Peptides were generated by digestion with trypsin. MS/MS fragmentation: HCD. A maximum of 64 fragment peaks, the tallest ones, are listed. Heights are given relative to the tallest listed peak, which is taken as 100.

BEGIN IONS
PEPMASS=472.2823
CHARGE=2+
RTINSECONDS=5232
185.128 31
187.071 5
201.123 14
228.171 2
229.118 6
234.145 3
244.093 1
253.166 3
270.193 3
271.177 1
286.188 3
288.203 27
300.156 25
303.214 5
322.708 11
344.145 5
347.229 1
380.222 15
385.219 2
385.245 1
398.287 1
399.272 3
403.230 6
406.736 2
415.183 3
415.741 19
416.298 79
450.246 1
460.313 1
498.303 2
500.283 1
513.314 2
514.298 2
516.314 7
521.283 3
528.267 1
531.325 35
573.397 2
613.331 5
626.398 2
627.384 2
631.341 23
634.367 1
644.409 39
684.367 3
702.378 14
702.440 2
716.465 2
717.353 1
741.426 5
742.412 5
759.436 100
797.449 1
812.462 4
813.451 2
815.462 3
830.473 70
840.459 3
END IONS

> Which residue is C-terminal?
Lysine (K)

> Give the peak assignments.
y2 = 303.214 | y3 = 416.298 | y4 = 531.325 | y5 = 644.409 | y5^2+ = 322.708 | y6 = 759.436 | y6^2+ = 380.222 | y7 = 830.473 | y7^2+ = 415.741 | b2 = 185.128 | b3 = 300.156 | b5 = 528.267 | b7 = 797.449 | y2-17 = 286.188 | y3-18 = 398.287 | y3-17 = 399.272 | y4-18 = 513.314 | y4-17 = 514.298 | y5-18 = 626.398 | y5-17 = 627.384 | y6-18 = 741.426 | y6-17 = 742.412 | y7-18 = 812.462 | y7-17 = 813.451 | y7-18^2+ = 406.736 | internal-AD = 187.071 | internal-DL-28 = 201.123 | internal-DL = 229.118 | internal-LR = 270.193 | internal-DLD = 344.145 | internal-DLR = 385.219 | internal-ADLD = 415.183 | internal-LDLR = 498.303

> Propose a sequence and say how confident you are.
LADLDLRK [99%]

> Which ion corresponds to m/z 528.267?
Ion b5 is the peak at m/z 528.267: the first 5 residues (LADLD), charge 1+.

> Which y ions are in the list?
y2, y3, y4, y5, y6 and y7.

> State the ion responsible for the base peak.
The signal at m/z 759.436 is annotated y6: the last 6 residues (DLDLRK), charge 1+.

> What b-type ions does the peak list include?
b2, b3, b5 and b7.